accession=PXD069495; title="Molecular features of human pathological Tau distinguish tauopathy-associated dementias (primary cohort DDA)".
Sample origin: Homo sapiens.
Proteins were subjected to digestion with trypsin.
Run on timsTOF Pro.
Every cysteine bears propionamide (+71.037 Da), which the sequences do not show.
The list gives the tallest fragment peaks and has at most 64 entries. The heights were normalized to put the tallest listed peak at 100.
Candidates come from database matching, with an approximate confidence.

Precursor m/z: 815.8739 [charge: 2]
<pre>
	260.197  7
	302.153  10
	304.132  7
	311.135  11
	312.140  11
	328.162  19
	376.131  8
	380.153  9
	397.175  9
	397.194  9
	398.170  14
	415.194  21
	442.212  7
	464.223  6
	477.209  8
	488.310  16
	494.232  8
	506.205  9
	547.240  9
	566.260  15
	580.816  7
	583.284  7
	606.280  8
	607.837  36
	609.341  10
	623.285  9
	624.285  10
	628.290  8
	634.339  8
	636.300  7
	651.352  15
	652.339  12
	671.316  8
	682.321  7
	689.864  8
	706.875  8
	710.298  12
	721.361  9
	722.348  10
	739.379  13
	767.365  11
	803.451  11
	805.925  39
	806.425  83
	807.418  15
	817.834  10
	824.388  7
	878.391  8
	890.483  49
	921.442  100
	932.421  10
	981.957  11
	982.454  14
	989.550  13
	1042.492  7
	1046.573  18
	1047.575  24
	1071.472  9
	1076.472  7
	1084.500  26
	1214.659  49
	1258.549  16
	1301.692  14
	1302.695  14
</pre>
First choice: AMVACYPGN(deam)GTGYVR
Confidence in the match: very strong
Runners-up: none close
PTMs: deamidation on N9
Precursor error: +3.2 ppm
Explained intensity: 22%
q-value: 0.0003
Precursor neutral mass: 1629.733 Da
Order taken from the database: A1-V3, G10-R15
Peak assignments: 302.153 is b3; 506.205 is ACYP internal; 547.240 is b5; 652.339 is y6; 710.298 is b6; 767.365 is y7; 824.388 is y8; 921.442 is y9; 1084.500 is y10; 1258.549 is y11